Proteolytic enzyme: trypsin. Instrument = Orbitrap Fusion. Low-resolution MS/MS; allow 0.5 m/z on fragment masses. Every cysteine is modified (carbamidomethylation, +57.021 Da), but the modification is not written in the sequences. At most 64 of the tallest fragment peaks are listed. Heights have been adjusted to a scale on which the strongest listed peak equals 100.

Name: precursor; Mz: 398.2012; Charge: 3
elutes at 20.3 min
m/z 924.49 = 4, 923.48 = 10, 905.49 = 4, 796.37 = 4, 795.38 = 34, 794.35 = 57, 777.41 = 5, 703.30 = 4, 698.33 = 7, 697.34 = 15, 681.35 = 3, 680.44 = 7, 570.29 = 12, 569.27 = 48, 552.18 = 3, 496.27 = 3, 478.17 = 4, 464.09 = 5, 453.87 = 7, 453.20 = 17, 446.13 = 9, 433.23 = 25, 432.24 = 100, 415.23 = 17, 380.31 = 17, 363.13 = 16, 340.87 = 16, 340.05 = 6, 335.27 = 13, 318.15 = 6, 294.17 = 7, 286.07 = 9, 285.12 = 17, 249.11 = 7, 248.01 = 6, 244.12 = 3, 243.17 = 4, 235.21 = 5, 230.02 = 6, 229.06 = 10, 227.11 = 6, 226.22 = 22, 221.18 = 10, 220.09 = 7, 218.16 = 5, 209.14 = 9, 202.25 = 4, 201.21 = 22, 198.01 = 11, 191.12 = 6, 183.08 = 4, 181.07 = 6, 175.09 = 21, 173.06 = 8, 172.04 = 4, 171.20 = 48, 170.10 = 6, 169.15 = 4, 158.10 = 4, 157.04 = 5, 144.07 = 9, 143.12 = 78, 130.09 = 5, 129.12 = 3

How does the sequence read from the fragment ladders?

Neutral precursor mass: 1191.582 Da, from m/z 398.2012 at charge 3+.

y ladder as read from the C-terminus, with water plus a proton (19.018) as the base:
y1 175.09: +156.07 = R
y2 335.27: +160.18 = C(+57.02)
y3 432.24: +96.97 = P
y4 569.27: +137.03 = H
y5 697.34: +128.07 = K/Q
y6 794.35: +97.01 = P
y7 923.48: +129.13 = E
Last y ion to whole peptide (MH+): 269.11 = a gap (could be L/I + R, in either order)

With a proton (1.007) as the starting point, the b ladder from the N-terminus reads:
b2 171.20: +170.19 = a gap (could be A + V, or G + L/I, in either order)
b? 496.27: +325.07 = a gap, not read here

b 171.20 plus y 923.48 differs from the neutral mass plus two protons by 98.92 = V

These steps get as far as (170.19 Da)VEP(K/Q)HPCR, leaving the gaps open.

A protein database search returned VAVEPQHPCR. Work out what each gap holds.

Gap 170.19 -> VA (170.106)
The peptide's calculated mass is 1191.582 Da.

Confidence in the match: very strong, 99%
Assignments:
143.12 a2
171.20 b2
175.09 y1
285.12 y4²⁺
318.15 y2-NH3
335.27 y2
415.23 y3-NH3
432.24 y3
433.23 y3 M+1
453.20 y7-H2O²⁺
496.27 b5
569.27 y4
570.29 y4 M+1
697.34 y5
698.33 y5 M+1
777.41 y6-NH3
794.35 y6
795.38 y6 M+1
923.48 y7
924.49 y7 M+1